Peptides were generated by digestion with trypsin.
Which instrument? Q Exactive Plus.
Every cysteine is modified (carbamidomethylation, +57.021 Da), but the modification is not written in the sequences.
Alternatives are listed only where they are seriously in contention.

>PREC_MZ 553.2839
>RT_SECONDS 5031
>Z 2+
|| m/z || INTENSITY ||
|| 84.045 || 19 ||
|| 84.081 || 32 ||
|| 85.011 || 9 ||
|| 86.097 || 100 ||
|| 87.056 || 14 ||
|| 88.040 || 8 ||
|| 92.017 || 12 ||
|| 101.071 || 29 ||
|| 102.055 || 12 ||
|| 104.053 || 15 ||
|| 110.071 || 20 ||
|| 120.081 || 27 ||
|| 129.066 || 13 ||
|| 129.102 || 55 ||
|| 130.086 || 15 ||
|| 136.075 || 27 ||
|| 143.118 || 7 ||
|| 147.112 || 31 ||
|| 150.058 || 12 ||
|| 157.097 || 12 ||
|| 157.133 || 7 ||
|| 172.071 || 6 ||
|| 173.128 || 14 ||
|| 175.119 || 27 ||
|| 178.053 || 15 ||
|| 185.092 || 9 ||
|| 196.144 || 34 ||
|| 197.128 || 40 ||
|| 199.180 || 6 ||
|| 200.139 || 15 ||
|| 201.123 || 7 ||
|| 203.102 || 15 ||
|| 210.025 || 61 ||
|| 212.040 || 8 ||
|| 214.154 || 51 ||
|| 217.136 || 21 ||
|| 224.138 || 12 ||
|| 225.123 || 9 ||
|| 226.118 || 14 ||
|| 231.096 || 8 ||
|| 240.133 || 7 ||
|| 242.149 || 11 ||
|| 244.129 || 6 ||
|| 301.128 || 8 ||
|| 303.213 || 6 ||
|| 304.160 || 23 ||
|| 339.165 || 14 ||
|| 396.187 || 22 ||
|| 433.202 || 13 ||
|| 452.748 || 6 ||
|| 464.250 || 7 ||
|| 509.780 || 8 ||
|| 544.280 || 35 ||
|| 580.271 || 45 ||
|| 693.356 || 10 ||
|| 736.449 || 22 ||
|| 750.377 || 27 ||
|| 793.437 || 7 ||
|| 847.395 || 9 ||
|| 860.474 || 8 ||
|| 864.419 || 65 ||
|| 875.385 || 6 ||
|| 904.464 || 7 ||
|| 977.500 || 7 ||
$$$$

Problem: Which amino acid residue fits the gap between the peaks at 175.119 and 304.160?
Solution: Taking the difference yields 129.041, in agreement with glutamate (E), residue mass 129.043.

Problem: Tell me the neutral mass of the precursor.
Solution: 1104.553 Da, which is the difference m/z − 1.00728 multiplied by 2.

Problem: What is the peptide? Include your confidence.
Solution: QINGLFEER, probability 99%

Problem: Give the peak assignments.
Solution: E-H2O immonium 84.045, L/I immonium 86.097, N immonium 87.056, a1 101.071, E immonium 102.055, F immonium 120.081, internal NG 172.071, y1 175.119, a2 214.154, b2-H2O 224.138, b2-NH3 225.123, b2 242.149, y2 304.160, b3-NH3 339.165, b4-NH3 396.187, y3 433.202, precursor-H2O(2+) 544.280, y4 580.271, y5 693.356, y6 750.377, y7-NH3 847.395, y7 864.419, y8 977.500

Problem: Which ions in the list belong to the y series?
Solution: y1, y2, y3, y4, y5, y6, y7 and y8.

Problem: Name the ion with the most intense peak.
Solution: Ion L/I immonium is the peak at m/z 86.097: the immonium ion of leucine or isoleucine.

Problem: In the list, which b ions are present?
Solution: b2.